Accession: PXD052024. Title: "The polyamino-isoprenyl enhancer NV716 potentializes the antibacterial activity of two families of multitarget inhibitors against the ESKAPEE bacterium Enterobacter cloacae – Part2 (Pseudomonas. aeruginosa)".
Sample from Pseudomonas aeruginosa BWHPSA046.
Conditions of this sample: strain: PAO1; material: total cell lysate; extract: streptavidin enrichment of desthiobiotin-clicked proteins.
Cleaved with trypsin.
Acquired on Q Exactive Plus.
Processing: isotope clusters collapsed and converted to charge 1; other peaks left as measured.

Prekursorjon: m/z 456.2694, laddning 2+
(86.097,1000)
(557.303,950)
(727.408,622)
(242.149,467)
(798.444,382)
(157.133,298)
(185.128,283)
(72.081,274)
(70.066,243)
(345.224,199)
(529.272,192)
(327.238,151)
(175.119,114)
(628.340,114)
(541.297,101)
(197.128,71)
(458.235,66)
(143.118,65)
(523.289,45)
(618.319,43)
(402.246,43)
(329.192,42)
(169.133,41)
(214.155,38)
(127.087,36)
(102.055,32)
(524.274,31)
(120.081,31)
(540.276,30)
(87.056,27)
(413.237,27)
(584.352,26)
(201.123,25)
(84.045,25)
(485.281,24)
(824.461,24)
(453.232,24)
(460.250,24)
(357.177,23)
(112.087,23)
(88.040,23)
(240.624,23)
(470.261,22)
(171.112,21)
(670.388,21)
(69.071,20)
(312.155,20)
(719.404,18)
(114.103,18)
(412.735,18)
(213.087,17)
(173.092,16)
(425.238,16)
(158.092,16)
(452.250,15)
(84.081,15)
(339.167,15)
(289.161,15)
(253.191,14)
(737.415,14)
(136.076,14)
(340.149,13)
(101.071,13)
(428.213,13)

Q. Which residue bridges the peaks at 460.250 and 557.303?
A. For a gap of 97.053, the match is proline (P), with residue mass 97.053.

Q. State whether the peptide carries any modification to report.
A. No, none.

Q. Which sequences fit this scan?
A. IAGLPDVAR
Assignment confidence: 99%
Other candidates: none

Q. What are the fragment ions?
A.
immonium P 70.066
immonium V 72.081
immonium L/I 86.097
immonium D 88.040
immonium R-NH3 112.087
internal-GL-CO 143.118
a2 157.133
y1-NH3 158.092
internal-GL 171.112
y1 175.119
b2 185.128
internal-PD 213.087
a3 214.155
b3 242.149
internal-PDV 312.155
y3 345.224
internal-LPDV 425.238
y4 460.250
y5-NH3 540.276
y5 557.303
y6 670.388
b8-H2O 719.404
y7 727.408
b8 737.415
y8 798.444

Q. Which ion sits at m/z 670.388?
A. It is y6 at m/z 670.388: the last 6 residues (LPDVAR), charge 1+.